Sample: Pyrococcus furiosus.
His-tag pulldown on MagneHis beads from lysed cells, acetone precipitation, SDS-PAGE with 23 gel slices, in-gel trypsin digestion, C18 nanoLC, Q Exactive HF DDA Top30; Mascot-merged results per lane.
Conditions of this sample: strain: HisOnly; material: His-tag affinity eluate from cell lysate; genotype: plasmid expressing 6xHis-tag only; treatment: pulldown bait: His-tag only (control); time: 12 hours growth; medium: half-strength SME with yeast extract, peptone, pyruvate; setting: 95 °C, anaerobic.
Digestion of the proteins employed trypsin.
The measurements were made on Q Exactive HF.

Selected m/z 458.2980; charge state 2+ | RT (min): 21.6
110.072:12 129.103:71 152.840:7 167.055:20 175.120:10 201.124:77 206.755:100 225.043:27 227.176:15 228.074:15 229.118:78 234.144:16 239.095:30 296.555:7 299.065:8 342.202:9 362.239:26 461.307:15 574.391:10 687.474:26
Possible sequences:
#1 VELLVKSK (99%)
Chemical formula: C42H78N10O12 | Precursor mass error: +1.5 ppm | Explained intensity: 59% | Bond coverage: 5 of 7 | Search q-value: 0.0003 | Measured neutral mass: 914.581 Da | Order taken from the database: V1-E2, S7-K8
Peak labels:
234.14: y_2
362.24: y_3
461.31: y_4
574.39: y_5
687.47: y_6
229.12: b_2
342.20: b_3
129.10: y_1-H2O
201.12: a_2
227.18: LL internal